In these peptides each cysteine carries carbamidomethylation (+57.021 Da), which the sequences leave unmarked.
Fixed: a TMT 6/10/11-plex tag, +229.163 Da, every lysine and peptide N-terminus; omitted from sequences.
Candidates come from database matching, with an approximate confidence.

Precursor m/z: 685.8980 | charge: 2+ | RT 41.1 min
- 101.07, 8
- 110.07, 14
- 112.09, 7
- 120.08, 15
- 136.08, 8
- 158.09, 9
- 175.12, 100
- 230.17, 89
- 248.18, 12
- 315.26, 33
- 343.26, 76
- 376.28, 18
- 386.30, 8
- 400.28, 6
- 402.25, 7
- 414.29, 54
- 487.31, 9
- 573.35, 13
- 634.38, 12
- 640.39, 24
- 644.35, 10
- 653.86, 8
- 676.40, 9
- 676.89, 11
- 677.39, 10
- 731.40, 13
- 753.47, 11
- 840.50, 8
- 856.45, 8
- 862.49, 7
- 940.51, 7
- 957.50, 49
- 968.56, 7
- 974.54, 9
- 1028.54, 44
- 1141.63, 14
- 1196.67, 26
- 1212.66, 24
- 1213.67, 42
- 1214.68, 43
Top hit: LAPELSQLDR
Confidence: 0.99
Theoretical neutral mass: 1369.7768 Da
Explained intensity: 66%
Bonds covered: 7 of 9
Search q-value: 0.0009
Protein: Activating signal cointegrator 1 complex subunit 2 (Ascc2, A0A8I6ANY1)
Measured neutral mass: 1369.781 Da
Residues whose order the peaks leave open: P3-E4, L8-D9
Assignments:
- 101.07, 8 imm Q
- 110.07, 14 none
- 112.09, 7 imm R-NH3
- 120.08, 15 none
- 136.08, 8 none
- 158.09, 9 y1-NH3
- 175.12, 100 y1
- 230.17, 89 whole tag
- 248.18, 12 none
- 315.26, 33 a1
- 343.26, 76 b1
- 376.28, 18 none
- 386.30, 8 a2
- 400.28, 6 none
- 402.25, 7 none
- 414.29, 54 b2
- 487.31, 9 none
- 573.35, 13 none
- 634.38, 12 none
- 640.39, 24 b4
- 644.35, 10 none
- 653.86, 8 none
- 676.40, 9 none
- 676.89, 11 precursor-H2O²⁺
- 677.39, 10 precursor-NH3²⁺
- 731.40, 13 y6
- 753.47, 11 b5
- 840.50, 8 b6
- 856.45, 8 none
- 862.49, 7 none
- 940.51, 7 none
- 957.50, 49 y8
- 968.56, 7 b7
- 974.54, 9 none
- 1028.54, 44 y9
- 1141.63, 14 none
- 1196.67, 26 b9
- 1212.66, 24 none
- 1213.67, 42 none
- 1214.68, 43 none

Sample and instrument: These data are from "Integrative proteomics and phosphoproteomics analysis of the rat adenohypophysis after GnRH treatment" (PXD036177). The biological source of the sample is Rattus norvegicus. Experimental condition: material: adenohypophysis; multiplexed conditions: negative control and GnRH (gonadorelin) treated. Proteolysis: trypsin. Instrument: Q Exactive HF, HCD.